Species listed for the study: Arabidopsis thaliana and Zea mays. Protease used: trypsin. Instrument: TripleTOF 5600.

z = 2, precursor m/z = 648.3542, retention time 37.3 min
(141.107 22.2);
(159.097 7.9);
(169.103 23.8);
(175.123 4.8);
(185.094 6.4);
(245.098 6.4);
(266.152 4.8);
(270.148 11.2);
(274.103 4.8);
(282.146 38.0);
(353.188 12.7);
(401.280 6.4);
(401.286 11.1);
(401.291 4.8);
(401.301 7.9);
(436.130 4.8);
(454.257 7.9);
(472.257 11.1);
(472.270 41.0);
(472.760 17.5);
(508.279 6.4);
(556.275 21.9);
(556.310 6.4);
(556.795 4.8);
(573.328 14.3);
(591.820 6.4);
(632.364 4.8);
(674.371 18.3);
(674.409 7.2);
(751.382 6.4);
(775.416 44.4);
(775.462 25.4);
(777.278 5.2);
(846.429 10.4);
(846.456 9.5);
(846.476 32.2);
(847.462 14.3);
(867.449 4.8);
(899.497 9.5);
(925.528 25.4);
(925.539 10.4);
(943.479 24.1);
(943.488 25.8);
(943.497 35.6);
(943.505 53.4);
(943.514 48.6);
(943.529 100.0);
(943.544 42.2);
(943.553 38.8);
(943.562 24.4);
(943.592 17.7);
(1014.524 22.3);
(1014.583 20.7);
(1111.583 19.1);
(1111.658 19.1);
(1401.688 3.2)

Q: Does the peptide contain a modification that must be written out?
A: Yes, acetylation on the N-terminus.

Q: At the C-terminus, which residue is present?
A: Arginine (R).

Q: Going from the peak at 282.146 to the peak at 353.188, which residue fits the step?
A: The gap amounts to 71.042; the matching residue is alanine (A) at residue mass 71.037.

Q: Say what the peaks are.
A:
175.123,y1+
185.094,b2+
266.152,int(PAP)
270.148,int(PAT)
274.103,int(TGD)
282.146,b3+
353.188,b4+
401.286,y3+
472.270,y9++
556.310,y11++
573.328,y5+
591.820,y12++
674.371,y6+
775.416,y7+
846.476,y8+
925.528,y9-H2O+
943.514,y9+
1014.583,y10+
1111.583,y11+

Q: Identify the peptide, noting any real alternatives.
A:
1) [Acetyl]-AAPAPATTGDLLR (prob. 99%)

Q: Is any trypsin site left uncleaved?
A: No missed sites.